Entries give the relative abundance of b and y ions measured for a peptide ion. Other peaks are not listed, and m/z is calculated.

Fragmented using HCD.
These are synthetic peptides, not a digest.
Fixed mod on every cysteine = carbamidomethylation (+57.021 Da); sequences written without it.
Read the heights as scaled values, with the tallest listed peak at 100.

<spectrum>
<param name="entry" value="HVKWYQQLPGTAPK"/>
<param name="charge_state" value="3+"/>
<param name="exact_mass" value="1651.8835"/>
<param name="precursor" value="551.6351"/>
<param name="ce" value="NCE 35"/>
<mz>147.113 237.135 237.140 244.166 276.158 285.666 315.203 365.230 416.250 421.719 473.272 485.748 542.290 551.309 570.325 683.409 705.370 708.885 714.372 842.431 970.489 1083.573</mz>
<y>45 27 27 74 5 18 12 5 6 10 17 12 12 39 100 16 6 6 14 9 7 6</y>
<label>"y1+" "b2+" "y5++" "y2+" "b4++" "y6++" "y3+" "b3+" "y4+" "b6++" "y5+" "b7++" "b8++" "b4+" "y6+" "y7+" "b12++" "y12++" "b5+" "b6+" "b7+" "b8+"</label>
</spectrum>

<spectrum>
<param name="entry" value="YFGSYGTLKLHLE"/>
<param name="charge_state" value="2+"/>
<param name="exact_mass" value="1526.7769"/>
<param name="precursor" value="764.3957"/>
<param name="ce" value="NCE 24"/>
<mz>148.060 261.145 311.139 368.160 398.203 455.193 455.771 511.287 537.303 580.819 609.330 618.256 634.327 639.382 675.277 682.864 690.869 752.466 776.325 853.514 889.409 910.536 1017.504 1073.599 1130.588 1160.631 1217.652 1267.647 1364.721</mz>
<y>3 29 45 19 29 19 2 16 8 17 100 9 73 23 3 55 97 18 3 16 5 70 4 39 16 14 76 19 3</y>
<label>"y1+" "y2+" "b2+" "b3+" "y3+" "b4+" "y8++" "y4+" "y9++" "y10++" "y11++" "b5+" "b11++" "y5+" "b6+" "y12++" "b12++" "y6+" "b7+" "y7+" "b8+" "y8+" "b9+" "y9+" "b10+" "y10+" "y11+" "b11+" "y12+"</label>
</spectrum>

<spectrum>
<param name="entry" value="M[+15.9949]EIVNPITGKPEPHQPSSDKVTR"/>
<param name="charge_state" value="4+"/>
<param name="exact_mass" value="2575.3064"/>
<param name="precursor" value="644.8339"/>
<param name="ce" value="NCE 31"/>
<mz>175.119 277.085 390.169 445.241 489.238 493.251 503.330 509.270 554.957 563.287 588.639 603.281 626.326 626.334 658.685 696.699 729.722 739.373 767.417 810.431 813.417 831.932 882.455 889.474 938.997 987.524</mz>
<y>10 42 55 41 9 7 9 13 8 18 8 31 71 71 75 40 25 64 30 12 11 25 84 100 10 24</y>
<label>"y1+" "b2+" "b3+" "y8++" "b4+" "y13+++" "y4+" "y9++" "y15+++" "b15+++" "y16+++" "b5+" "y11++" "y17+++" "y18+++" "y19+++" "y20+++" "y13++" "y21+++" "y22+++" "b7+" "y15++" "y16++" "y8+" "y17++" "y18++"</label>
</spectrum>

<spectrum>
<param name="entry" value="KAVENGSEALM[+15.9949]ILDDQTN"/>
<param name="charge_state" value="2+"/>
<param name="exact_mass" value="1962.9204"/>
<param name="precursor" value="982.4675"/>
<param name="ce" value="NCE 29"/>
<mz>133.061 200.139 234.108 299.208 362.167 428.250 443.717 477.194 500.259 542.293 573.777 592.221 599.315 630.319 686.347 686.861 705.305 744.374 801.888 815.389 818.389 865.917 886.427 916.441 965.424 999.511 1078.509 1146.546 1149.546 1259.630 1372.714 1487.741</mz>
<y>33 6 97 28 22 23 8 13 17 12 100 16 8 39 30 10 40 9 6 50 22 5 62 32 22 96 6 88 2 74 43 9</y>
<label>"y1+" "b2+" "y2+" "b3+" "y3+" "b4+" "b9++" "y4+" "b10++" "b5+" "b11++" "y5+" "b6+" "b12++" "b7+" "b13++" "y6+" "b14++" "b15++" "b8+" "y7+" "b16++" "b9+" "b17++" "y8+" "b10+" "y9+" "b11+" "y10+" "b12+" "b13+" "b14+"</label>
</spectrum>

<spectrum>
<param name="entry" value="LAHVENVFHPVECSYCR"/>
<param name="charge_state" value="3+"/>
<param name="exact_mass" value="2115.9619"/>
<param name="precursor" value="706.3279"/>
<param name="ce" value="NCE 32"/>
<mz>175.119 185.128 322.187 421.256 524.272 535.723 550.298 585.245 604.253 664.341 677.787 745.276 763.410 784.343 848.864 874.318 898.398 910.478 966.928 973.387 1047.537 1070.439 1207.498 1354.567</mz>
<y>9 3 37 8 7 39 4 4 15 6 4 15 18 7 27 33 29 19 8 16 5 100 10 5</y>
<label>"y1+" "b2+" "b3+" "b4+" "b9++" "y8++" "b5+" "y4+" "y9++" "b6+" "y10++" "y5+" "b7+" "y12++" "y13++" "y6+" "y14++" "b8+" "y15++" "y7+" "b9+" "y8+" "y9+" "y10+"</label>
</spectrum>

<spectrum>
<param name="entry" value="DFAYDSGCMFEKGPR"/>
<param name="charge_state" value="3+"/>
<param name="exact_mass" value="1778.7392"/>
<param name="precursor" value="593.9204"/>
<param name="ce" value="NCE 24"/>
<mz>175.119 263.103 329.193 334.140 457.288 497.203 512.739 541.250 584.766 586.331 642.279 723.811 733.399 759.329 864.440 1024.470 1081.492 1283.551</mz>
<y>1 39 4 20 3 2 1 6 22 1 46 72 2 100 1 1 1 1</y>
<label>"y1+" "b2+" "y3+" "b3+" "y4+" "b4+" "y8++" "y9++" "y10++" "y5+" "y11++" "y12++" "y6+" "y13++" "y7+" "y8+" "y9+" "y11+"</label>
</spectrum>

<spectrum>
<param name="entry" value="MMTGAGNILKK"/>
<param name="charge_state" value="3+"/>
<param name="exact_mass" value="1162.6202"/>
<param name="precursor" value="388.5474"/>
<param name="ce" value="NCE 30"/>
<mz>147.113 263.088 275.208 336.724 372.242 388.292 400.753 451.277 501.376 509.265 615.419 672.440 743.477 800.499 901.547</mz>
<y>53 20 65 6 31 54 45 63 19 17 6 72 45 100 44</y>
<label>"y1+" "b2+" "y2+" "y6++" "y7++" "y3+" "y8++" "y9++" "y4+" "b10++" "y5+" "y6+" "y7+" "y8+" "y9+"</label>
</spectrum>

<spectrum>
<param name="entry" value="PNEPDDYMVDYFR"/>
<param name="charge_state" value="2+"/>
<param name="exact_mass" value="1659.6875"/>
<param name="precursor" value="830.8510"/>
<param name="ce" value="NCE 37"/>
<mz>175.119 212.103 322.187 341.146 485.251 600.278 699.346 830.387 993.450 1108.477 1223.504 1320.557 1449.599 1563.642</mz>
<y>27 100 7 28 62 16 17 23 47 24 16 55 6 3</y>
<label>"y1+" "b2+" "y2+" "b3+" "y3+" "y4+" "y5+" "y6+" "y7+" "y8+" "y9+" "y10+" "y11+" "y12+"</label>
</spectrum>

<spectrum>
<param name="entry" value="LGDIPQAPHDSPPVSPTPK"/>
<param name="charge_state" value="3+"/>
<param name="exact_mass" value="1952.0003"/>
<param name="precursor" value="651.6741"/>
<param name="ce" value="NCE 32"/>
<mz>147.113 171.113 244.166 286.140 399.224 411.740 442.266 529.298 581.299 629.825 665.344 725.419 729.373 777.899 822.472 834.441 891.955 909.504 920.465 1024.531 1161.590 1258.643 1329.680</mz>
<y>8 15 30 100 5 3 7 11 12 19 11 6 4 91 15 8 3 12 12 8 3 23 3</y>
<label>"y1+" "b2+" "y2+" "b3+" "b4+" "y8++" "y4+" "y5+" "y11++" "y12++" "y13++" "y7+" "y14++" "y15++" "y8+" "y16++" "y17++" "y9+" "y18++" "y10+" "y11+" "y12+" "y13+"</label>
</spectrum>

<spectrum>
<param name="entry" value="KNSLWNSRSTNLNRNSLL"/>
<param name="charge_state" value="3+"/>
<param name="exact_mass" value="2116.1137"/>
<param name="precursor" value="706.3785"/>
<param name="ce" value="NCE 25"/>
<mz>132.102 243.145 443.261 687.876 701.365 744.898 837.937 894.479 937.995 986.517 993.517 995.017</mz>
<y>3 5 3 3 33 11 32 15 55 8 2 100</y>
<label>"y1+" "b2+" "b4+" "y12++" "b12++" "y13++" "y14++" "y15++" "y16++" "b8+" "b17++" "y17++"</label>
</spectrum>

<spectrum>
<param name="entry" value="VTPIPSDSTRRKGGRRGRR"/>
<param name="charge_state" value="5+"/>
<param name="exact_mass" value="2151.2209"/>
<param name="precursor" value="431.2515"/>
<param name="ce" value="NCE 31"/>
<mz>175.119 201.123 272.167 272.675 350.726 366.899 388.242 404.223 407.747 481.626 519.968 536.969 548.979 581.330 619.025 651.376</mz>
<y>29 25 3 3 1 1 2 1 1 11 2 2 3 100 6 1</y>
<label>"y1+" "b2+" "y7+++" "y4++" "y5++" "y9+++" "y3+" "b11+++" "y7++" "y12+++" "y13+++" "b15+++" "y14+++" "y15+++" "y16+++" "y17+++"</label>
</spectrum>

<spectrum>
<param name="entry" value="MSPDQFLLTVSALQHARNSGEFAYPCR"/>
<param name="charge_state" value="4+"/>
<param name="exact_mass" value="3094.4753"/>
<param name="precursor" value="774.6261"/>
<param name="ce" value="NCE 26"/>
<mz>175.119 216.605 219.080 407.189 432.202 522.241 559.218 595.266 626.301 655.311 666.303 678.809 688.334 722.017 759.711 761.711 782.857 797.406 813.371 846.429 846.887 889.115 903.429 927.457 938.947 959.808 982.463 988.819 1031.997 1033.502 1082.521 1139.063 1195.605</mz>
<y>12 4 67 6 20 6 5 20 6 24 18 7 14 34 40 15 37 52 10 51 22 30 30 32 23 100 50 15 24 9 44 32 12</y>
<label>"y1+" "y3++" "b2+" "y6++" "y3+" "y13+++" "b5+" "y4+" "y16+++" "y17+++" "y5+" "y11++" "y18+++" "y19+++" "y20+++" "b21+++" "y13++" "y21+++" "y6+" "y22+++" "y14++" "y23+++" "y15++" "y24+++" "y16++" "y25+++" "y17++" "y26+++" "y18++" "b9+" "y19++" "y20++" "y21++"</label>
</spectrum>

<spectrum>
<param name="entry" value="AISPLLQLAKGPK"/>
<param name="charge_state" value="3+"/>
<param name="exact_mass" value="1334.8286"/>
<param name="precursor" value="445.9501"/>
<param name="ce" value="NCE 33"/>
<mz>147.113 185.128 215.145 244.166 250.663 272.160 301.187 307.205 369.213 371.235 427.777 429.282 482.297 484.319 500.319 532.845 576.361 595.381 613.403 632.903 723.440 741.462 836.524 854.546 967.630 1064.683</mz>
<y>7 100 1 20 1 16 62 2 1 7 27 28 5 27 39 92 89 3 50 1 11 61 2 69 31 3</y>
<label>"y1+" "b2+" "y4++" "y2+" "y5++" "b3+" "y3+" "y6++" "b4+" "y7++" "y8++" "y4+" "b5+" "y9++" "y5+" "y10++" "y11++" "b6+" "y6+" "y12++" "b7+" "y7+" "b8+" "y8+" "y9+" "y10+"</label>
</spectrum>

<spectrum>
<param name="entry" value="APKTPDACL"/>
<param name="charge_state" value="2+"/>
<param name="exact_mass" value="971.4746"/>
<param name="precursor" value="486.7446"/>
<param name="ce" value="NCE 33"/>
<mz>132.102 169.097 292.133 297.192 305.663 341.182 363.170 398.240 421.197 451.226 575.249 610.320 676.297 681.357 804.392 841.387 901.445</mz>
<y>98 26 95 24 33 32 22 41 7 34 44 65 15 100 43 34 19</y>
<label>"y1+" "b2+" "y2+" "b3+" "b6++" "b7++" "y3+" "b4+" "b8++" "y8++" "y5+" "b6+" "y6+" "b7+" "y7+" "b8+" "y8+"</label>
</spectrum>